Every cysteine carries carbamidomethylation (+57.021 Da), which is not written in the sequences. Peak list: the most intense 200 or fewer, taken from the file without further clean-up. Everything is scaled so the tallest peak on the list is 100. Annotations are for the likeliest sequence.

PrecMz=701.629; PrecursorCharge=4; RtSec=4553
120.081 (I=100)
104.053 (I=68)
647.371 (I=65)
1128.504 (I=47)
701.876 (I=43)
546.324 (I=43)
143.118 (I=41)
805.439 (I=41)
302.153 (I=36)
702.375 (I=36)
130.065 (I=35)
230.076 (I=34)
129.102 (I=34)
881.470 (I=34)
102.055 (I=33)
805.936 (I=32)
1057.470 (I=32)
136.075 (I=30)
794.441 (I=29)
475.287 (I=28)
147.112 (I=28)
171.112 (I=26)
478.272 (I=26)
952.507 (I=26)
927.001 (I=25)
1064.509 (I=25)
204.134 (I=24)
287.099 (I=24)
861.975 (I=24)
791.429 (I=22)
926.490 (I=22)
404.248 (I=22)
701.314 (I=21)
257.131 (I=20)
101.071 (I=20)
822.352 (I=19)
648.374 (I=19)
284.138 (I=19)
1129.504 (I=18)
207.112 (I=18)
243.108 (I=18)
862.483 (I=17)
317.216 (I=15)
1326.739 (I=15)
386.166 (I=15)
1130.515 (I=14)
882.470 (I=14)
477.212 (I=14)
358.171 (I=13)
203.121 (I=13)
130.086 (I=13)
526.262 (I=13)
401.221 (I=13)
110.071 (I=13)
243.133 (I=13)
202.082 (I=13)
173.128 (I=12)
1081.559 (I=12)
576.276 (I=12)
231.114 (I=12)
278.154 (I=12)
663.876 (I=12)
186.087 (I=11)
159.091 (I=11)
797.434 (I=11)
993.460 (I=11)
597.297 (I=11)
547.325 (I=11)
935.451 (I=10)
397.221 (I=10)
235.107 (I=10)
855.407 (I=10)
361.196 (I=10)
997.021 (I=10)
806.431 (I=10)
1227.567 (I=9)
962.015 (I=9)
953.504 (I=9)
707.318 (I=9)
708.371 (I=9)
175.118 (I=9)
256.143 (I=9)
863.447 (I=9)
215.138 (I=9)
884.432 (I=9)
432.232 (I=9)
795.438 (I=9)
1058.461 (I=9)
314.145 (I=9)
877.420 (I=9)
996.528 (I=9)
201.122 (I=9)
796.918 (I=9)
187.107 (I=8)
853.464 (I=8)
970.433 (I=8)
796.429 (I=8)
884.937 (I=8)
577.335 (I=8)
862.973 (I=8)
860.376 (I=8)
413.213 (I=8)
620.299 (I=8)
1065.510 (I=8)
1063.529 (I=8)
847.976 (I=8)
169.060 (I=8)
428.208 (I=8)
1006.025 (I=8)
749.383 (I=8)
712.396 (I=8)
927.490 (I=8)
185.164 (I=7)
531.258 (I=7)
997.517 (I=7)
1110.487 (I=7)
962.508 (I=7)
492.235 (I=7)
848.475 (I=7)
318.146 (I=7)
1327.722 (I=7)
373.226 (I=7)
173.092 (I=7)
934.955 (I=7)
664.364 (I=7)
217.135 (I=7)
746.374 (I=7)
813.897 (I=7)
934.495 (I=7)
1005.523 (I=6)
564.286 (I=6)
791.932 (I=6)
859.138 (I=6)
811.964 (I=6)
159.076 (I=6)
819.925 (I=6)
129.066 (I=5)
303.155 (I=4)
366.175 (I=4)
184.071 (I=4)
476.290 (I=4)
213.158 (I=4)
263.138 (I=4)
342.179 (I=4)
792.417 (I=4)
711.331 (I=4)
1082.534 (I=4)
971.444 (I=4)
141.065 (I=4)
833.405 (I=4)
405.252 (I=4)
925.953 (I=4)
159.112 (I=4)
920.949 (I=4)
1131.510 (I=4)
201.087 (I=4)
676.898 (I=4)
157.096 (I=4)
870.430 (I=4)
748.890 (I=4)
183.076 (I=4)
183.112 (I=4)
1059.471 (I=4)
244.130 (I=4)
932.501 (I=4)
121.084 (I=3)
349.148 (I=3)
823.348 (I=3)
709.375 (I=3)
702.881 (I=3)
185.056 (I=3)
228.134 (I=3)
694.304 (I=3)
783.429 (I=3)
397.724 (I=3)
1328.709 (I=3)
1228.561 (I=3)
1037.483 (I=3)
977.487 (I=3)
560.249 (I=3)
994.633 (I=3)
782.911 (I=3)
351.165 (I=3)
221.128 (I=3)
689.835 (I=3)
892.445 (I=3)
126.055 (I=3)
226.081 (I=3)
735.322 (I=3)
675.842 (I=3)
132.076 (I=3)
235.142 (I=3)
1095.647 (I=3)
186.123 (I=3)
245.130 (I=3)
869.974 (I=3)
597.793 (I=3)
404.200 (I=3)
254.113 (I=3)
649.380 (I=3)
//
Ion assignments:
147.112  y1
204.134  y2
317.216  y3
159.112  y3++
404.248  y4
475.287  y5
546.324  y6
647.371  y7
794.441  y8
881.470  y9
952.507  y10
1081.559  y11
230.076  b2
287.099  b3
386.166  b4
1326.739  b12
663.876  b12++
712.396  b13++
805.439  b14++
861.975  b15++
926.490  b16++
962.015  b17++
1005.523  b18++
129.102  y1-H2O
130.086  y1-NH3
186.123  y2-H2O
187.107  y2-NH3
432.232  y9-H2O++
934.495  y10-H2O
1063.529  y11-H2O
1064.509  y11-NH3
711.331  b7-H2O
796.429  b14-H2O++
796.918  b14-NH3++
853.464  b15-NH3++
996.528  b18-H2O++
202.082  a2
358.171  a4
141.065  AS-H2O internal
157.096  GV internal
159.076  AS internal
173.092  TA internal
173.128  SL-CO internal
183.076  EA-H2O internal
183.112  SL-H2O internal
201.087  EA internal
201.122  SL internal
207.112  SF-CO internal
215.138  TI internal
235.107  SF internal
243.133  LE internal
244.130  TAA internal
256.143  PW-CO internal
284.138  PW internal
397.221  LPW internal
526.262  PWLE internal
102.055  immonium E
120.081  immonium F
159.091  immonium W
121.084  immonium F M+1
405.252  y4 M+1
476.290  y5 M+1
547.325  y6 M+1
648.374  y7 M+1
649.380  y7 M+2
795.438  y8 M+1
805.936  b14++ M+1
806.431  b14++ M+2
862.483  b15++ M+1
882.470  y9 M+1
953.504  y10 M+1
997.021  b18-H2O++ M+1
997.517  b18-H2O++ M+2
1006.025  b18++ M+1
1065.510  y11-NH3 M+1
Proposed sequence: NDGVETIKSRLLPWLEASFTAASLGK (prob. 0.99)
Modified residues: none
Backbone bonds with an ion: 17 of 25
Protein's organism: Homo sapiens
Precursor neutral mass: 2802.487 Da
Residues whose order the peaks leave open: N1-D2, E5-L12
Apparently also in the isolation window: GLMVYANQVASDM[Oxidation]MVSLMK (3+, m/z 702.00): b2 171.112, y2 278.154, b3 302.153, b4 401.221, b5 564.286, y5 577.335, y6 708.371, y7 855.407, b8 877.420, y8 970.433, y9 1057.470, y10 1128.504, y11 1227.567

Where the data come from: Species: Homo sapiens. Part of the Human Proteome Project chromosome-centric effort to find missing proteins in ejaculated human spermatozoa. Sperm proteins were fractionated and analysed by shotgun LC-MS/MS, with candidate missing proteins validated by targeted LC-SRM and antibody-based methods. Sample details: material: ejaculated spermatozoa. Protease used: trypsin. Fragmentation technique: HCD.